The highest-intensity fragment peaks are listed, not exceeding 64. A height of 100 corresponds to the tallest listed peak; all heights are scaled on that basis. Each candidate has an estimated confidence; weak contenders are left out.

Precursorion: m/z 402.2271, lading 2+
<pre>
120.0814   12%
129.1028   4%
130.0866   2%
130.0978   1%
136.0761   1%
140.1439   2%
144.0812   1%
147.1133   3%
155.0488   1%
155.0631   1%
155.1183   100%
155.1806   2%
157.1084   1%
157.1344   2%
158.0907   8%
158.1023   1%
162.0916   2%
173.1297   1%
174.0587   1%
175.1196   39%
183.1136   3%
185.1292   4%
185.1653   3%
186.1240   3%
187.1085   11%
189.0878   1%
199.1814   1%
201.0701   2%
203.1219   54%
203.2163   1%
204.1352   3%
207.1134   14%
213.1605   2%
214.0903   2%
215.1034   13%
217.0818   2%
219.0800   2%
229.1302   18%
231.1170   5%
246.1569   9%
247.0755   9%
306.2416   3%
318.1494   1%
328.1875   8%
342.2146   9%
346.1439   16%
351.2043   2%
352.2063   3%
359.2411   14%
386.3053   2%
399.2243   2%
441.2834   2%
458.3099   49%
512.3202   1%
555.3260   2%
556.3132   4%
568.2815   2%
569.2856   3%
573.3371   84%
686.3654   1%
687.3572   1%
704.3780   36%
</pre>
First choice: VMDVIAR, probability 99%
Modifications: none; Elemental formula: C34H62N10O10S; Intensity explained: 69%; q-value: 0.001; Protein: Probable ATP-dependent RNA helicase DDX5 (DDX5, P17844); Position in protein: 105-111; Neutral mass: 802.440 Da; Cleavage: one end was not made by the enzyme; Residues the ladder does not order: none
Peak identities: 157.1084 is y(1)-18, 157.1344 is int IA-28, 158.0907 is y(1)-17, 175.1196 is y(1), 185.1292 is int IA, 185.1653 is int VI-28, 187.1085 is int DV-28, 203.1219 is a(2), 213.1605 is int VI, 215.1034 is int DV, 219.0800 is int MD-28, 229.1302 is y(2)-17, 231.1170 is b(2), 246.1569 is y(2), 247.0755 is int MD, 318.1494 is a(3), 328.1875 is int DVI, 342.2146 is y(3)-17, 346.1439 is b(3), 359.2411 is y(3), 399.2243 is int DVIA, 441.2834 is y(4)-17, 458.3099 is y(4), 555.3260 is y(5)-18, 556.3132 is y(5)-17, 573.3371 is y(5), 686.3654 is y(6)-18, 687.3572 is y(6)-17, 704.3780 is y(6)

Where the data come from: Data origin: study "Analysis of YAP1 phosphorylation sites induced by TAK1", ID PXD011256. Source species: Homo sapiens. Experimental condition: strain: HEK293T; material: cells; genotype: Flag-YAP with HA-TAK1 overexpression; extract: anti-Flag immunoprecipitate (YAP). The digesting enzyme was trypsin. The instrument in this experiment was LTQ Orbitrap Elite; ions were fragmented by HCD.